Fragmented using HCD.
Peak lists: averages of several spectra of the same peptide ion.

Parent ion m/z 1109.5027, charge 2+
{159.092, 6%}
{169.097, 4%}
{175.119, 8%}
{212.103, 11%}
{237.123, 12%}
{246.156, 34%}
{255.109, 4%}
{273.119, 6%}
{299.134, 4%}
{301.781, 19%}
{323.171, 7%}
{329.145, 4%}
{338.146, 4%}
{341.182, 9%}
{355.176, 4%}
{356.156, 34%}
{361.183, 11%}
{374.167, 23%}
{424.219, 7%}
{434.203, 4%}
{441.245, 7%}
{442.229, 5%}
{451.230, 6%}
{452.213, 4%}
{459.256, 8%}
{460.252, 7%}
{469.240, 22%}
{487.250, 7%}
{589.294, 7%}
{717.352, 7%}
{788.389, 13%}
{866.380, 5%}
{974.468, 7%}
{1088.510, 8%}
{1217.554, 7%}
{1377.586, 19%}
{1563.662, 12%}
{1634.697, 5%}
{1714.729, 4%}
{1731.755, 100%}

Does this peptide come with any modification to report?
Yes, report carbamidomethylation on C9.

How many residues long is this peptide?
19 residues long.

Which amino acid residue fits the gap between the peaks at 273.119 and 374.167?
Subtraction gives 101.048, which matches the residue mass of threonine (T) (101.048).

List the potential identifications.
* GSQTLPAWC[+57.0215]ENWAQEVDAR (prob. 99%)

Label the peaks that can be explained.
1731.755 y14, 356.156 b4-H2O, 246.156 y2, 374.167 b4, 469.240 b5-H2O, 1377.586 y11, 788.389 y7, 1563.662 y12, 361.183 y3, 1088.510 y9, 459.256 a5, 175.119 y1, 589.294 y5, 1217.554 y10, 717.352 y6, 487.250 b5, 974.468 y8, 460.252 y4, 273.119 b3, 159.092 W immonium, 1634.697 y13, 866.380 y14(2+), 255.109 b3-H2O, 1714.729 y14-NH3, 355.176 int PAW, 329.145 int AQE, 169.097 int PA

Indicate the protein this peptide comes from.
L-seryl-tRNA(Sec) selenium transferase (selA, P0A821), residues 53 to 71.

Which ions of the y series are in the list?
y1, y2, y3, y4, y5, y6, y7, y8, y9, y10, y11, y12, y13 and y14.

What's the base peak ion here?
That peak, m/z 1731.755, is y14: the last 14 residues (PAWCENWAQEVDAR), charge 1+.